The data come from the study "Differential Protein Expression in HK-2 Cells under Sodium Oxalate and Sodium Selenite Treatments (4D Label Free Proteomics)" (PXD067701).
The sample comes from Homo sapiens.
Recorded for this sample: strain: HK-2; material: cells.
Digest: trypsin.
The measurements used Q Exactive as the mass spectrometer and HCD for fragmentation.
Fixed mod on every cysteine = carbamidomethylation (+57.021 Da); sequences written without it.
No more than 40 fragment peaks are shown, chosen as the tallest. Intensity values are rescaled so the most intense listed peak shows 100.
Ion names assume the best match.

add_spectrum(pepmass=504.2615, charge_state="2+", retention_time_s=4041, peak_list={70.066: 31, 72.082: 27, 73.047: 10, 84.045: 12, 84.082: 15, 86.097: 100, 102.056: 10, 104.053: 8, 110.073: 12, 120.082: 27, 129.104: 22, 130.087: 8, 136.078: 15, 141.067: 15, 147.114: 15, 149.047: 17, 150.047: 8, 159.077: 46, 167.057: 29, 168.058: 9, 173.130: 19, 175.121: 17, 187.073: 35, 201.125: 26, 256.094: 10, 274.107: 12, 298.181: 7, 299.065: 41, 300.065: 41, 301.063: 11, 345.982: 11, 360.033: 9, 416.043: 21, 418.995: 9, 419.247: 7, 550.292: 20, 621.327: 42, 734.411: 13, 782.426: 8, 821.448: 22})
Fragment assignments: 175.121 -> y(1) | 419.247 -> y(3) | 550.292 -> y(4) | 621.327 -> y(5) | 734.411 -> y(6) | 821.448 -> y(7) | 187.073 -> b(2) | 274.107 -> b(3) | 256.094 -> b(3)-H2O | 159.077 -> a(2) | 173.130 -> internal-SL-CO | 201.125 -> internal-SL | 86.097 -> immonium L/I | 104.053 -> immonium M
Likeliest peptide: DASLAMLMR
Estimated probability: 0.99
Mods: none
Molecular formula: C41H74N12O13S2
Calculated mass: 1006.4940 Da
Precursor mass error: +14.4 ppm
Share of listed intensity explained: 46%
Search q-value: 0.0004
Protein's organism: Homo sapiens
Measured neutral mass: 1006.508 Da
Residues whose order the peaks leave open: D1-A2, L7-M8